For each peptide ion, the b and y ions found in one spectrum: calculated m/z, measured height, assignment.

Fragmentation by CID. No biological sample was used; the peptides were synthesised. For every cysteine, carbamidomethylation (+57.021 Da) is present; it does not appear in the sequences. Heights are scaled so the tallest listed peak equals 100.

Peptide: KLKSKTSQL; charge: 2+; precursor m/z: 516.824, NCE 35
229.160/4 [b4++]
242.186/20 [b2]
260.160/6 [y2]
343.732/4 [b6++]
347.193/4 [y3]
370.281/14 [b3]
387.248/6 [b7++]
396.235/8 [y7++]
448.240/4 [y4]
451.277/100 [b8++]
452.777/12 [y8++]
457.313/6 [b4]
576.335/6 [y5]
585.408/12 [b5]
663.367/39 [y6]
686.456/12 [b6]
773.488/18 [b7]
791.462/57 [y7]
901.547/4 [b8]
904.546/41 [y8]

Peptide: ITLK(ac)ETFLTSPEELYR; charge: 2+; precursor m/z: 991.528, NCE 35
338.182/3 [y2]
451.266/4 [y3]
498.329/4 [b4]
545.313/1 [b9++]
580.309/4 [y4]
627.371/7 [b5]
637.356/2 [b11++]
709.352/3 [y5]
728.419/10 [b6]
806.404/82 [y6]
822.940/2 [b14++]
827.920/8 [y13++]
875.487/24 [b7]
884.462/7 [y14++]
893.436/100 [y7]
904.472/1 [b15++]
994.484/3 [y8]
1089.619/19 [b9]
1107.568/45 [y9]
1176.651/7 [b10]
1254.636/23 [y10]
1273.704/1 [b11]
1355.684/29 [y11]
1484.727/16 [y12]
1531.789/2 [b13]
1644.873/2 [b14]
1654.832/2 [y13]
1807.936/4 [b15]

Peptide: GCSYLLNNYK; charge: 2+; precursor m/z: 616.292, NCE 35
218.059/26 [b2]
305.091/12 [b3]
310.176/24 [y2]
424.219/29 [y3]
464.250/3 [y7++]
468.155/41 [b4]
507.766/9 [y8++]
538.262/97 [y4]
581.239/100 [b5]
587.782/35 [y9++]
651.346/100 [y5]
694.323/68 [b6]
764.430/79 [y6]
808.366/6 [b7]
922.409/6 [b8]
927.493/47 [y7]
1014.525/88 [y8]
1085.472/9 [b9]

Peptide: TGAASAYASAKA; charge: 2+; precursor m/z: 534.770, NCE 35
159.076/6 [b2]
218.150/7 [y2]
230.114/25 [b3]
289.187/7 [y3]
301.151/22 [b4]
341.182/1 [y7++]
376.219/21 [y4]
388.183/11 [b5]
420.217/3 [y9++]
447.256/26 [y5]
455.735/7 [y10++]
459.220/16 [b6]
484.246/7 [y11++]
490.246/100 [b11++]
610.320/44 [y6]
622.283/13 [b7]
681.357/33 [y7]
693.320/19 [b8]
768.389/66 [y8]
780.352/7 [b9]
839.426/40 [y9]
851.389/36 [b10]
910.463/17 [y10]
967.484/3 [y11]

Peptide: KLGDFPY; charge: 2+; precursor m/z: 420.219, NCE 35
182.081/3 [y1]
242.186/5 [b2]
279.134/60 [y2]
299.208/1 [b3]
329.682/41 [b6++]
414.235/12 [b4]
426.202/7 [y3]
561.303/100 [b5]
598.251/6 [y5]
658.356/8 [b6]

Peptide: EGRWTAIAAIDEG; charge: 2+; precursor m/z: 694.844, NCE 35
205.082/3 [y2]
320.109/27 [y3]
343.172/3 [b3]
433.193/21 [y4]
443.233/3 [b8++]
478.751/41 [b9++]
504.230/27 [y5]
529.252/8 [b4]
535.293/33 [b10++]
575.267/55 [y6]
592.807/56 [b11++]
601.812/11 [y11++]
630.299/17 [b5]
657.328/82 [b12++]
701.337/7 [b6]
759.388/5 [y8]
814.421/90 [b7]
860.436/2 [y9]
885.458/54 [b8]
956.495/66 [b9]
1046.515/3 [y10]
1069.579/100 [b10]
1184.606/19 [b11]

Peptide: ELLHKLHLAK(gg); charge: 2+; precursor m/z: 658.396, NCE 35
243.134/11 [b2]
261.156/100 [y1]
311.190/2 [b5++]
332.193/78 [y2]
356.218/7 [b3]
412.261/1 [y6++]
436.261/1 [b7++]
445.277/50 [y3]
480.791/96 [y7++]
493.277/34 [b4]
528.322/21 [b9++]
537.333/90 [y8++]
582.336/65 [y4]
593.875/51 [y9++]
621.372/24 [b5]
695.420/56 [y5]
734.456/28 [b6]
823.515/76 [y6]
871.515/44 [b7]
960.574/49 [y7]
984.599/59 [b8]
1055.636/75 [b9]
1073.658/12 [y8]
1186.742/4 [y9]

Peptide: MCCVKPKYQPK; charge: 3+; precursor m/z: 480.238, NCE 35
244.166/3 [y2]
292.078/9 [b2]
380.721/10 [y6++]
444.769/7 [y7++]
452.109/3 [b3]
452.714/2 [b7++]
494.303/4 [y8++]
535.287/3 [y4]
551.177/3 [b4]
574.318/52 [y9++]
598.275/2 [b9++]
646.801/4 [b10++]
654.334/100 [y10++]
760.435/8 [y6]
888.530/1 [y7]
904.420/2 [b7]

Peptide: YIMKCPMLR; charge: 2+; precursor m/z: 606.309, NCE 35
277.155/21 [b2]
288.203/1 [y2]
402.715/9 [y6++]
408.195/4 [b3]
419.243/1 [y3]
468.235/62 [y7++]
516.296/48 [y4]
524.777/15 [y8++]
536.290/4 [b4]
676.327/100 [y5]
696.321/14 [b5]
804.422/44 [y6]
924.414/1 [b7]
935.462/65 [y7]
1037.498/4 [b8]

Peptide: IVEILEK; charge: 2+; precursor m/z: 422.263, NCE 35
147.113/2 [y1]
213.160/31 [b2]
276.155/2 [y2]
342.202/5 [b3]
389.239/4 [y3]
455.286/2 [b4]
502.324/8 [y4]
568.370/2 [b5]
631.366/100 [y5]
697.413/2 [b6]
730.435/10 [y6]

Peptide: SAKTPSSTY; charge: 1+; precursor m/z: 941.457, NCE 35
287.171/3 [b3]
370.161/5 [y3]
388.219/18 [b4]
457.193/1 [y4]
554.246/100 [y5]
572.304/3 [b6]
655.293/41 [y6]
659.336/7 [b7]
760.384/15 [b8]
783.388/22 [y7]

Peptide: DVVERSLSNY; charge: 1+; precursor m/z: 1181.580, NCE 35
443.214/1 [b4]
599.315/7 [b5]
686.347/5 [b6]
739.373/29 [y6]
799.431/2 [b7]
868.416/5 [y7]
886.463/8 [b8]
967.484/4 [y8]
1000.506/31 [b9]
1066.553/100 [y9]

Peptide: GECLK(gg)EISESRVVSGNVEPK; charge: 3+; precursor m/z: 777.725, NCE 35
244.166/13 [y2]
347.102/10 [b3]
373.208/2 [y3]
415.224/2 [y8++]
460.186/6 [b4]
472.277/2 [y4]
516.245/9 [b8++]
542.809/6 [y10++]
580.766/2 [b9++]
586.320/62 [y5]
624.282/2 [b10++]
643.341/7 [y6]
650.846/35 [y12++]
694.362/96 [y13++]
702.324/35 [b5]
730.373/24 [y7]
750.904/73 [y14++]
751.867/22 [b12++]
801.401/15 [b13++]
815.426/77 [y15++]
829.441/19 [y8]
831.367/11 [b6]
844.917/6 [b14++]
873.428/3 [b15++]
928.510/18 [y9]
930.449/4 [b16++]
936.495/100 [y16++]
944.451/30 [b7]
979.984/9 [b17++]
993.037/55 [y17++]
1031.483/9 [b8]
1044.505/46 [b18++]
1073.052/33 [y18++]
1084.611/1 [y10]
1093.031/4 [b19++]
1160.525/9 [b9]
1171.643/1 [y11]
1247.557/1 [b10]
1387.718/2 [y13]
1601.795/1 [b13]
1629.844/1 [y15]